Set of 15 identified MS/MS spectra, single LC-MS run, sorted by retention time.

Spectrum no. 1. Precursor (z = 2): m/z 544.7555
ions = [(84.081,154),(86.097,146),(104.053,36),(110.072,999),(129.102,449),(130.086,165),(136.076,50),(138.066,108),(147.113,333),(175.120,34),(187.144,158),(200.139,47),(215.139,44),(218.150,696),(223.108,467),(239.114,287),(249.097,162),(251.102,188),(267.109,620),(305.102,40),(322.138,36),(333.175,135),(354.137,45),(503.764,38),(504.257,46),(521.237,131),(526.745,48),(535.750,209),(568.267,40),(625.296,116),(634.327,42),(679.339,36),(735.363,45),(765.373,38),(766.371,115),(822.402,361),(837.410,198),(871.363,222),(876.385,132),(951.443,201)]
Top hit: HESTLGMDAK
Match confidence: 0.99
Assignments: Imm-H at 110.072, y2 at 218.150, b2 at 267.109, y1-18 at 129.102, y8 at 822.402, y1 at 147.113, a2 at 239.114, b8 at 871.363, parent-18^2+ at 535.750, y9 at 951.443, y1-17 at 130.086, b2-18 at 249.097, int. TL-28 at 187.144, Imm-K-17 at 84.081, Imm-L/I at 86.097, y3 at 333.175, y5 at 521.237, b6 at 625.296, y2-18 at 200.139, y7 at 735.363, b3 at 354.137, int. TL at 215.139, y6 at 634.327, b5 at 568.267, Imm-M at 104.053

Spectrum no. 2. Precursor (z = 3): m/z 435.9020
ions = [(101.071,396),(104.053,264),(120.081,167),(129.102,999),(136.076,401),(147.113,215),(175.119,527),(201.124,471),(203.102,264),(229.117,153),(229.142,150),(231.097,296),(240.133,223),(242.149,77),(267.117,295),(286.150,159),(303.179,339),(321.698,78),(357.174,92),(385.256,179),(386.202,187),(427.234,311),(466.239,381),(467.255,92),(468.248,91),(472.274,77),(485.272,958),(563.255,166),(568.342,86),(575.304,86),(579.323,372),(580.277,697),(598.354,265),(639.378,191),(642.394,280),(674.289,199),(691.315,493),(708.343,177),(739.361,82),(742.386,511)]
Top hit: KQEVLQNYQR
Match confidence: 0.99
Assignments: b4 at 485.272, y4 at 580.277, y1 at 175.119, y5-17 at 691.315, int. EV-28 at 201.124, Imm-Y at 136.076, Imm-Q at 101.071, y3 at 466.239, y2 at 303.179, b5 at 598.354, b2-17 at 240.133, b3 at 386.202, y5 at 708.343, b2-18^2+ at 120.081, y4-17 at 563.255, y2-17 at 286.150, int. EV at 229.117, b4-18 at 467.255, int. QEV at 357.174, b4-17 at 468.248, int. LQ at 242.149

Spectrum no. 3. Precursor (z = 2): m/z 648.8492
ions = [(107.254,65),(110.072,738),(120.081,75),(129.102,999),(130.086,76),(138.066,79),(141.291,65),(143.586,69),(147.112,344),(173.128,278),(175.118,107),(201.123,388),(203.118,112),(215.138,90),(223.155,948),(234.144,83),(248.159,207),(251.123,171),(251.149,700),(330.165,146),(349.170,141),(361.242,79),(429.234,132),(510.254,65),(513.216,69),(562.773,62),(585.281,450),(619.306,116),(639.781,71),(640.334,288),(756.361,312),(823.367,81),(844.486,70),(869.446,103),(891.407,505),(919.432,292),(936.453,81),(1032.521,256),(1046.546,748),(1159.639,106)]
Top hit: HISDNQQLLTK
Match confidence: 0.99
Assignments: y1-18 at 129.102, a2 at 223.155, y9 at 1046.546, Imm-H at 110.072, b2 at 251.149, int. IS at 201.123, y1 at 147.112, b8-17 at 919.432, parent-17^2+ at 640.334, int. IS-28 at 173.128, y2 at 248.159, y10 at 1159.639, int. LT at 215.138, b8 at 936.453, b7 at 823.367, y3 at 361.242, y1-17 at 130.086, y7 at 844.486

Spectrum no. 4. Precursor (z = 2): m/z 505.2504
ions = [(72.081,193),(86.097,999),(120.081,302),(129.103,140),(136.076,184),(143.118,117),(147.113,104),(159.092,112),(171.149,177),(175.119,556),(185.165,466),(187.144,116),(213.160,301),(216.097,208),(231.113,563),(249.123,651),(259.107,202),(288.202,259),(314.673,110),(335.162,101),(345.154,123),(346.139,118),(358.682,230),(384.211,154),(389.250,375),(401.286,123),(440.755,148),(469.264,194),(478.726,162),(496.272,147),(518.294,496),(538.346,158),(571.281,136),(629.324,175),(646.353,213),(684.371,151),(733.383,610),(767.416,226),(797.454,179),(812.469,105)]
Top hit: EFSQETLR
Match confidence: 0.99
Assignments: Imm-L/I at 86.097, a2 at 249.123, y6 at 733.383, y1 at 175.119, y4 at 518.294, y3 at 389.250, Imm-F at 120.081, y2 at 288.202, y6-17^2+ at 358.682, y5 at 646.353, int. SQ at 216.097, b2-18 at 259.107, y5-17 at 629.324, b3-18 at 346.139, y5-18^2+ at 314.673

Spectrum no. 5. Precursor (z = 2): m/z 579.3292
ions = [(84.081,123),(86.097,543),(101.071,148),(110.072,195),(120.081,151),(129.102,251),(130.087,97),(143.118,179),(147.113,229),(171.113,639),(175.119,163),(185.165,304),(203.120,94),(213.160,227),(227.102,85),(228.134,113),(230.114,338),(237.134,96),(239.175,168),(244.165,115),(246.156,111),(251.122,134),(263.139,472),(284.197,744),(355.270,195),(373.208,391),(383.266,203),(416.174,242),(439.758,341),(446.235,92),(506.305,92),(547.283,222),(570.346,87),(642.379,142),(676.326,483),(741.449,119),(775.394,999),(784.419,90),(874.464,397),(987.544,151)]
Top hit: VALVVETAEAR
Match confidence: 0.99
Assignments: y7 at 775.394, b3 at 284.197, b2 at 171.113, Imm-L/I at 86.097, y6 at 676.326, y8 at 874.464, int. LV-28 at 185.165, int. LV at 213.160, y5 at 547.283, b4 at 383.266, a4 at 355.270, a2 at 143.118, y1 at 175.119, y9 at 987.544, y2 at 246.156, y4 at 446.235

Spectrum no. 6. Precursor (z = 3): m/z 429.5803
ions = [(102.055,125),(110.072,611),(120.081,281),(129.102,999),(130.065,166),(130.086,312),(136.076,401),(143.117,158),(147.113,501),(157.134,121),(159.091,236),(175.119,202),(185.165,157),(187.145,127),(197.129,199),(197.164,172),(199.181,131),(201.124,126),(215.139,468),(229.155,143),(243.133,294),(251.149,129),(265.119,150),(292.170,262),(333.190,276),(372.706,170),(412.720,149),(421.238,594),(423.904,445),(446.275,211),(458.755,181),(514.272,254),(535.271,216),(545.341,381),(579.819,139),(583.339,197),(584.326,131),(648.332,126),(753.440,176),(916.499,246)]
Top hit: KLEYGLHLWK
Match confidence: 0.99
Assignments: y1-18 at 129.102, Imm-H at 110.072, b7^2+ at 421.238, y1 at 147.113, int. LE-28 at 215.139, parent-17^3+ at 423.904, Imm-Y at 136.076, y1-17 at 130.086, int. LE at 243.133, y2 at 333.190, y4^2+ at 292.170, y8-18^2+ at 514.272, y7 at 916.499, Imm-W at 159.091, y3 at 446.275, y4 at 583.339, y7^2+ at 458.755, y6 at 753.440, b7-17^2+ at 412.720, y9^2+ at 579.819, int. LH at 251.149, Imm-E at 102.055

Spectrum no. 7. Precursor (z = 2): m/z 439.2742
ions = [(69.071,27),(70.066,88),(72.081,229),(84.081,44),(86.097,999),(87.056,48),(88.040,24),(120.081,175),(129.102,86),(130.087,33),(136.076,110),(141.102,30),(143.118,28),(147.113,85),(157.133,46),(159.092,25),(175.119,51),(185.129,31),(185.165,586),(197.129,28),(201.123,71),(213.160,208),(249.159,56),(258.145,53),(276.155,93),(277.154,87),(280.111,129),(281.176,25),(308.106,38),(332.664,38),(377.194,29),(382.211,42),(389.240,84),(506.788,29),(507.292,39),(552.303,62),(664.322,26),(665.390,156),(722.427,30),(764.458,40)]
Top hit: IVLYIEK
Match confidence: 0.99
Assignments: Imm-L/I at 86.097, a2 at 185.165, Imm-V at 72.081, b2 at 213.160, y5 at 665.390, Imm-Y at 136.076, y2 at 276.155, int. LY at 277.154, y1-18 at 129.102, y1 at 147.113, y3 at 389.240, y4 at 552.303, int. LY-28 at 249.159, y2-18 at 258.145, Imm-K-17 at 84.081, y6 at 764.458, y1-17 at 130.087

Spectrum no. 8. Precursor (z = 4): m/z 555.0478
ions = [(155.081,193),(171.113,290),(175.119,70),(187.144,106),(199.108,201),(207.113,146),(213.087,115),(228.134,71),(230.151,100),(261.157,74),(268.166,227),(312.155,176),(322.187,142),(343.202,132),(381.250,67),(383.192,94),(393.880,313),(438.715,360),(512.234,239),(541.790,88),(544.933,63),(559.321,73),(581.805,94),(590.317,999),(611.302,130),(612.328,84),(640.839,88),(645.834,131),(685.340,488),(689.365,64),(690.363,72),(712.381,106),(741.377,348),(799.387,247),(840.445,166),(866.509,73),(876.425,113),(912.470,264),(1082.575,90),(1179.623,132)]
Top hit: TKPDVAEVPTPGILNPHEFR
Match confidence: 0.99
Assignments: y10^2+ at 590.317, y5 at 685.340, b7 at 741.377, y10^3+ at 393.880, int. VA at 171.113, y7 at 912.470, y6 at 799.387, int. PDVAE at 512.234, int. PGI at 268.166, int. PT at 199.108, int. PG at 155.081, int. PDV at 312.155, b8 at 840.445, y2 at 322.187, y10 at 1179.623, int. PDVAEV at 611.302, int. PD at 213.087, b2 at 230.151, int. PDVA at 383.192, y10-17^2+ at 581.805, y9 at 1082.575, y9^2+ at 541.790, y11^2+ at 640.839, b6 at 612.328, int. LN at 228.134, y1 at 175.119, int. PGIL at 381.250, y12^2+ at 689.365

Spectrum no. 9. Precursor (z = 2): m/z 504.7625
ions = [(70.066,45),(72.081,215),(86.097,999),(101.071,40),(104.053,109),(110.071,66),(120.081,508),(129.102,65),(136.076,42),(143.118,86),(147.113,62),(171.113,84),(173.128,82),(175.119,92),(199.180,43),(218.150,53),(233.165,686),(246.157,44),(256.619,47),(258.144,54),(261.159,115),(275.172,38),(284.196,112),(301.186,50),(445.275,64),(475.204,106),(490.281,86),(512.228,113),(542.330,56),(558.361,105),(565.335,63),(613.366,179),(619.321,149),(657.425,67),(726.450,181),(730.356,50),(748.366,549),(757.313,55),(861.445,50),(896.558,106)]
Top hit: FIEEMLAR
Match confidence: 0.99
Assignments: Imm-L/I at 86.097, a2 at 233.165, y6 at 748.366, Imm-F at 120.081, y5 at 619.321, b2 at 261.159, Imm-M at 104.053, y1 at 175.119, y4 at 490.281, y6-18 at 730.356, y7 at 861.445, y2 at 246.157
Probably co-isolated: IGILAIQGPK (2+), giving y1 at 147.113, b2 at 171.113, b3 at 284.196, y3 at 301.186, y5 at 542.330, y6 at 613.366, y7 at 726.450, y9 at 896.558

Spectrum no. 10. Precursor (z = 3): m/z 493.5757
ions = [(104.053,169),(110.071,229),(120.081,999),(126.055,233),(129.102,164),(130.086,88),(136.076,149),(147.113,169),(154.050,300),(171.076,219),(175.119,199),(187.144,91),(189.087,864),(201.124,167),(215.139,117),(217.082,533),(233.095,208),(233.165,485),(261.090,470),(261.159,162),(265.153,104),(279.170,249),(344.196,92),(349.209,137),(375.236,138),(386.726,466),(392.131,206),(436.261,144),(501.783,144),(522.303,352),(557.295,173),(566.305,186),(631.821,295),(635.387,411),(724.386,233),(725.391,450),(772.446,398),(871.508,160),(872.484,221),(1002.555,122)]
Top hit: SEMEMVHLFSLR
Match confidence: 0.99
Assignments: Imm-F at 120.081, a2 at 189.087, b2 at 217.082, int. LF-28 at 233.165, int. EM at 261.090, y6^2+ at 386.726, y5 at 635.387, y6 at 772.446, y4 at 522.303, y10^2+ at 631.821, Imm-H at 110.071, int. EM-28 at 233.095, int. MEM at 392.131, y1 at 175.119, y9^2+ at 566.305, y9-18^2+ at 557.295, Imm-M at 104.053, int. SL at 201.124, int. LF at 261.159, y7 at 871.508, y7^2+ at 436.261, y8^2+ at 501.783, y3 at 375.236, y8 at 1002.555

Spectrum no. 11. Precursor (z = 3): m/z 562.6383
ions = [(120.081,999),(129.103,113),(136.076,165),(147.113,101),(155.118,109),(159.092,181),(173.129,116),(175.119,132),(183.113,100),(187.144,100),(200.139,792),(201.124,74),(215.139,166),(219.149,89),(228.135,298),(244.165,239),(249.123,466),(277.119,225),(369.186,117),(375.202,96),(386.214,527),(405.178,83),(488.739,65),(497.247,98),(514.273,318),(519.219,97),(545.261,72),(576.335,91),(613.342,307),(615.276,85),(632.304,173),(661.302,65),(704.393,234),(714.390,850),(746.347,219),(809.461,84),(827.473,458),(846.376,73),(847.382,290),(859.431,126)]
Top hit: NIFEQNILTVQPNR
Match confidence: 0.99
Assignments: Imm-F at 120.081, y6 at 714.390, a2 at 200.139, y3 at 386.214, int. FE-28 at 249.123, y7 at 827.473, y4 at 514.273, y5 at 613.342, b2 at 228.135, int. FE at 277.119, b6 at 746.347, b5 at 632.304, int. LT at 215.139, y1 at 175.119, b7 at 859.431, y3-17 at 369.186, int. TV-28 at 173.129, int. TV-18 at 183.113, int. LT-28 at 187.144, y4-17 at 497.247, int. FEQN at 519.219, b3 at 375.202, b5-17 at 615.276, y7-18 at 809.461, int. FEQ at 405.178, int. TV at 201.124

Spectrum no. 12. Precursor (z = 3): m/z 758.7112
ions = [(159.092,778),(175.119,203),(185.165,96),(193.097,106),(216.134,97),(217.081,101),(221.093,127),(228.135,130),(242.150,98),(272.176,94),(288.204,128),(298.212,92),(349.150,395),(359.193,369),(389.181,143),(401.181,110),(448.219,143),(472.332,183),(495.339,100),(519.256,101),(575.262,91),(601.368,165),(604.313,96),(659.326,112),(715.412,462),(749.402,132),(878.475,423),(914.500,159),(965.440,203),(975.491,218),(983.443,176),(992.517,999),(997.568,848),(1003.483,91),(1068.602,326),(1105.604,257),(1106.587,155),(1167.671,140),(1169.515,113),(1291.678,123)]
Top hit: ESYSKPYQWLNYNEALLR
Match confidence: 0.99
Assignments: y8 at 992.517, Imm-W at 159.092, y6 at 715.412, y7 at 878.475, y9 at 1105.604, y8-17 at 975.491, b8-18 at 965.440, y1 at 175.119, b8 at 983.443, y5 at 601.368, int. PYQ at 389.181, int. LN at 228.135, y2 at 288.204, y10 at 1291.678, b2 at 217.081, int. SK at 216.134, int. ALL at 298.212, int. PYQW at 575.262

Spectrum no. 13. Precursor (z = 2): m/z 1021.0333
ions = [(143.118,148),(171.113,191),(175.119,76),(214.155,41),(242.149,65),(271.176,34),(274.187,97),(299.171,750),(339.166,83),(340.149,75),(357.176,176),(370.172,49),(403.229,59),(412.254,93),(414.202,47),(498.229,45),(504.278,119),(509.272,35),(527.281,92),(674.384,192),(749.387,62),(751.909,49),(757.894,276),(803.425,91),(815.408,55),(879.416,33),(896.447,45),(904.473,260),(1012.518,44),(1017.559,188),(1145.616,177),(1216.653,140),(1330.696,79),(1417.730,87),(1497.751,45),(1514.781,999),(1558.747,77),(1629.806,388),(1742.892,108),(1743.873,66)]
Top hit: GLQIDPSNAQLTEGLTEVR
Match confidence: 0.99
Assignments: y14 at 1514.781, b3 at 299.171, y15 at 1629.806, y14^2+ at 757.894, y8 at 904.473, y6 at 674.384, b2 at 171.113, y9 at 1017.559, y10 at 1145.616, int. QID at 357.176, a2 at 143.118, y11 at 1216.653, y4 at 504.278, y16 at 1742.892, y2 at 274.187, b4 at 412.254, b5 at 527.281, y7 at 803.425, y13 at 1417.730, y12 at 1330.696, y1 at 175.119, int. LQ at 242.149, y14-17^2+ at 749.387, y3 at 403.229, y15^2+ at 815.408, int. PSNA at 370.172, b9 at 896.447, int. PSNAQ at 498.229, y14-17 at 1497.751, parent-17^2+ at 1012.518, int. LQ-28 at 214.155, a3 at 271.176, b9-17 at 879.416

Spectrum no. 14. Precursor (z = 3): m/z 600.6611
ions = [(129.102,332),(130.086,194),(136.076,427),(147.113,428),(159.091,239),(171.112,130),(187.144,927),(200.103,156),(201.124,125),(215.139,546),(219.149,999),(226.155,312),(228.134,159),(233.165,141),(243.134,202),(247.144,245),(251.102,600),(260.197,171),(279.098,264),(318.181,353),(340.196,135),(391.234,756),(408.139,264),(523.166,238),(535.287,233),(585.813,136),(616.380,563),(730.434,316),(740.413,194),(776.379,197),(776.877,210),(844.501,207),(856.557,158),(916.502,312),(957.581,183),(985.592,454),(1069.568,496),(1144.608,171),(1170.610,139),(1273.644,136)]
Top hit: LGFLAQTPDEFAHIIK
Match confidence: 0.90
Assignments: y3^2+ at 187.144, y9 at 1069.568, y1 at 147.113, b3 at 318.181, y1-18 at 129.102, y9^2+ at 535.287, y1-17 at 130.086, y2 at 260.197, y10 at 1170.610, y10^2+ at 585.813, b2 at 171.112

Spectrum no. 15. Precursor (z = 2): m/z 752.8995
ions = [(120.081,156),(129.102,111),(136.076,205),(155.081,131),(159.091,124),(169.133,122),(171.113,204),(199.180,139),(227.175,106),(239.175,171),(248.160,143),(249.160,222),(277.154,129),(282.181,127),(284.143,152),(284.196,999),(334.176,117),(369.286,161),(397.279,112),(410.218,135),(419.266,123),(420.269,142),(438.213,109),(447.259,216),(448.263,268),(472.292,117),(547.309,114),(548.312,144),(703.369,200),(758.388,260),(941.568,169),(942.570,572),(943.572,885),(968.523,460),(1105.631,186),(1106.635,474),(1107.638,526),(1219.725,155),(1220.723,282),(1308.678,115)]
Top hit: VPGPWPIPFFGYK
Match confidence: 0.90
Assignments: y8 at 968.523, y6 at 758.388, Imm-Y at 136.076, y12^2+ at 703.369, Imm-F at 120.081, Imm-W at 159.091, a2 at 169.133, y11 at 1308.678, y1-18 at 129.102

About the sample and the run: Source organism: Psylliodes chrysocephalus. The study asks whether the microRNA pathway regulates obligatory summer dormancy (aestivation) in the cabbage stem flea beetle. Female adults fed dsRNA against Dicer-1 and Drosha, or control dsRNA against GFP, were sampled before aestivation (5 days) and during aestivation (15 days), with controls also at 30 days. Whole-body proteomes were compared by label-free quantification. The sample: material: whole body, adult females (pool of 4). Proteins were proteolysed with trypsin. The fragmentation method was HCD, and the measurements were made on Q Exactive.